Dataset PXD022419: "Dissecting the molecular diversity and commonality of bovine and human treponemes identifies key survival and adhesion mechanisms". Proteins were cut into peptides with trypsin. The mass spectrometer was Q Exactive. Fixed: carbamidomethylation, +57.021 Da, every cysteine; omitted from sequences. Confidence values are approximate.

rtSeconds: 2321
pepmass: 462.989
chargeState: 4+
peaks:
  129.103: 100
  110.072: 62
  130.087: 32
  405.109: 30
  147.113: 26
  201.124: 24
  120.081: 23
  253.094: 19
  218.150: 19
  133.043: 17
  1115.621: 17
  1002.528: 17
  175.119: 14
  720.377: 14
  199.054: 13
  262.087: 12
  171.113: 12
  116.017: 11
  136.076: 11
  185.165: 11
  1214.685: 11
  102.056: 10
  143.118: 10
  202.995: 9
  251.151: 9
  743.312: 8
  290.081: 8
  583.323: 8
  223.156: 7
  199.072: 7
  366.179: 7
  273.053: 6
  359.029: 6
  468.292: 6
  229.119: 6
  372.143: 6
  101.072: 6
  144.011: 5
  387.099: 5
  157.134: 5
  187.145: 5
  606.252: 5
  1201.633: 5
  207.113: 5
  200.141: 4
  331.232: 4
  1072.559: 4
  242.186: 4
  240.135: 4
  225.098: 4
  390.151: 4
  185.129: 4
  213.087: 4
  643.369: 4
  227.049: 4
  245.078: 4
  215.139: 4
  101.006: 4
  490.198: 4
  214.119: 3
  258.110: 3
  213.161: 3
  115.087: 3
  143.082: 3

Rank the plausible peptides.
* CEDILKQEIHDHIAK | near certain, 99%

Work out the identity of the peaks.
y1-H2O 129.103, immonium H 110.072, y1-NH3 130.087, b3 405.109, y1 147.113, y2-NH3 201.124, y2 218.150, a1 133.043, y6 720.377, a2 262.087, immonium E 102.056, b2 290.081, y5 583.323, int(IHD) 366.179, y4 468.292, immonium Q 101.072, b3-H2O 387.099, y10-NH3 1201.633, y2-H2O 200.141, y3 331.232, y9-H2O 1072.559, int(HDH) 390.151

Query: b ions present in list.
b2 and b3.

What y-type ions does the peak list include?
y1, y2, y3, y4, y5 and y6.

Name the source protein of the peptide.
Fructose-bisphosphate aldolase class 1 (fda, A0AA87NQC8, Treponema medium), residues 189 to 203.